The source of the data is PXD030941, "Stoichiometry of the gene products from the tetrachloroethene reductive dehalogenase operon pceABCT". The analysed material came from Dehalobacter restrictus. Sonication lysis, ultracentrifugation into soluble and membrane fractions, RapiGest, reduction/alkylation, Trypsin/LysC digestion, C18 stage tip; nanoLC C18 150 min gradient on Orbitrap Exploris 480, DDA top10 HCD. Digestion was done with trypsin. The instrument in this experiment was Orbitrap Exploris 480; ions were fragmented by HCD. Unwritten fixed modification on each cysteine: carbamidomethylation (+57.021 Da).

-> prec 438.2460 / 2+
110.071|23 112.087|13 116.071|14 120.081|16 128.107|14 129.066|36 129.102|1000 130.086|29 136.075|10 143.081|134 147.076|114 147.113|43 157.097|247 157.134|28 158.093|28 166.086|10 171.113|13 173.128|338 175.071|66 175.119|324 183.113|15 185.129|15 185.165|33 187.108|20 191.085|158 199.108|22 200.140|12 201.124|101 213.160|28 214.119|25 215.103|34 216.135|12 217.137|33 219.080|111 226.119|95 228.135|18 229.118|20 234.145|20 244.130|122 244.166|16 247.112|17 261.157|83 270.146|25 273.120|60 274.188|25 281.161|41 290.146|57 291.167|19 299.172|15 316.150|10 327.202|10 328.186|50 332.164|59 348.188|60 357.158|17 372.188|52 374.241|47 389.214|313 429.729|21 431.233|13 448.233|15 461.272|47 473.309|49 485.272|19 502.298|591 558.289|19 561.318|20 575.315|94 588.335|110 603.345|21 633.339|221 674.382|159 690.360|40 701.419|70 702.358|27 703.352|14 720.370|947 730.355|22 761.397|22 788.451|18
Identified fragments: 129.10 [y1-H2O], 244.13 [y2-NH3], 147.08 [a2], 588.34 [y5], 261.16 [y2], 701.42 [y6], 175.07 [b2], 473.31 [y4], 374.24 [y3], 147.11 [y1], 130.09 [y1-NH3], 270.15 [b3-H2O], 429.73 [precursor-NH3++], 788.45 [y7]
Putative peptide: SSLDVLNK [fairly high]
Formula: C37H66N10O14; Theoretical neutral mass: 874.4760 Da; Precursor error: +1.7 ppm; Protein match: Ribosome-binding factor A (rbfA, A0A857DHW8); Location: 62-69; Species: Dehalobacter restrictus
Probable co-eluting peptide: GVSMIVDR, charge 2, m/z 438.73; its peaks: 157.10 [b2], 175.12 [y1], 290.15 [y2], 389.21 [y3], 502.30 [y4], 633.34 [y5], 720.37 [y6]